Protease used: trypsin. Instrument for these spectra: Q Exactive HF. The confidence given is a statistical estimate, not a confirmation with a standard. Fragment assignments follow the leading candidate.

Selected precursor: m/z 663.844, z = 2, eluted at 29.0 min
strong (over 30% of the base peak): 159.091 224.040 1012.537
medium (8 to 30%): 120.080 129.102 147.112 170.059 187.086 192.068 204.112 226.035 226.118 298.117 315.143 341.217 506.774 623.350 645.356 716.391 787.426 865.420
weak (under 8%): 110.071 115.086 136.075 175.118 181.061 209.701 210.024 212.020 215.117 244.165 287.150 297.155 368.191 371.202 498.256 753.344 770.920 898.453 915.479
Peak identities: 147.11 [y1 +K], 645.36 [y6], 716.39 [y7 +A], 787.43 [y8 +A], 915.48 [y9 +Q], 1012.54 [y10 +P], 506.77 [y10^2], 315.14 [b2 +WQ], 129.10 [y1-H2O], 898.45 [y9-NH3], 498.26 [y10-NH3^2], 298.12 [b2-NH3], 287.15 [a2], 226.12 [internal QP], 297.16 [internal PQA], 368.19 [internal PQAA], 159.09 [immonium W]
Potential peptides:
1. WQPQAAGAEQLK (high)
Modified residues: none
Chemical formula: C59H91N17O18
Theoretical neutral mass: 1325.6728 Da
Share of listed intensity explained: 50%
Neutral mass: 1325.673 Da